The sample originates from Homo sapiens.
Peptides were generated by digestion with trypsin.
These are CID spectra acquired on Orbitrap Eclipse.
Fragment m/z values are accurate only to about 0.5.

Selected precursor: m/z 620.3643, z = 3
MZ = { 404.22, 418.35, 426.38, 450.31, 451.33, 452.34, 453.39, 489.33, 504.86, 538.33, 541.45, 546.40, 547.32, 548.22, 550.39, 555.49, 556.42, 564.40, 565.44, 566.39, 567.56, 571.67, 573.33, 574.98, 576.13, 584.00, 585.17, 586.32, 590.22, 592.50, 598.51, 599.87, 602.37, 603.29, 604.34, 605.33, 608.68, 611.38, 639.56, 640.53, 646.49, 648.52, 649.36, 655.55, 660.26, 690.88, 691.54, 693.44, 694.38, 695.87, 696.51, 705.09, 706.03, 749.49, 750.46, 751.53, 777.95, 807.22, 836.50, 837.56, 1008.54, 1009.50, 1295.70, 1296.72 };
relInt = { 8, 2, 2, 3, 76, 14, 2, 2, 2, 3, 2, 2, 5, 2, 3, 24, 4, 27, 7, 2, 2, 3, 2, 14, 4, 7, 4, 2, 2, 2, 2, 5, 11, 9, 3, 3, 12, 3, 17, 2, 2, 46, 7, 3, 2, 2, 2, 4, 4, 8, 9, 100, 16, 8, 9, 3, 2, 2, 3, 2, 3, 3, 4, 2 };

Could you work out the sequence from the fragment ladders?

The precursor is at m/z 620.3643, its charge is 3+, and its neutral mass is 1858.071 Da.

We read the y series from the C-terminus, starting from water plus a proton (19.018):
y1 451.33: +432.31 = K(+304.21)
y2 564.40: +113.07 = L/I
y3 693.44: +129.04 = E
y4 750.46: +57.02 = G
Mass difference, last y ion to MH+: 1108.62 = an unresolved gap

In the b series, reading runs from the N-terminus and begins at a proton (1.007):
b1 418.35: +417.34 = L/I with the terminal +304.21
b2 489.33: +70.98 = A
b3 602.37: +113.04 = L/I
b4 749.49: +147.12 = F
b5 836.50: +87.01 = S
b7 1008.54: +172.04 = a gap consistent with A + T, or D + G
b 1295.70: +287.16 = a gap consistent with M + R, or T + W
End of the b ladder to MH+ - H2O: 545.37 = a gap consistent with K(+304.21) + L/I

Joining the ladders at b 1008.54 and y 750.46: 101.09 = T

Reading, N- to C-terminus: [TMTpro]-LALFS<172.04>TGELK[TMTpro] (unresolved stretches are given as masses). Each L may be isoleucine.

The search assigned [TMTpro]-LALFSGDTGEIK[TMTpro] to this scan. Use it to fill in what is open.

172.04 Da is GD, whose residues add up to 172.048.
Calculated mass 1858.070 Da; observed 1858.071 Da.

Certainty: firm
Explained peaks:
ion	m/z
b11(2+)	705.09
y1	451.33
b10(2+)	648.52
y2	564.40
b8(2+)	555.49
b10-H2O(2+)	639.56
b9-H2O(2+)	574.98
y1 iso1	452.34
b3	602.37
y4	750.46
b11-H2O(2+)	695.87
b4	749.49
b9(2+)	584.00
y2 iso1	565.44
y3	693.44
b10	1295.70
b5	836.50
y4 iso1	751.53
b7	1008.54
b7(2+)	504.86
b2	489.33
b1	418.35
b5 iso1	837.56
b10 iso1	1296.72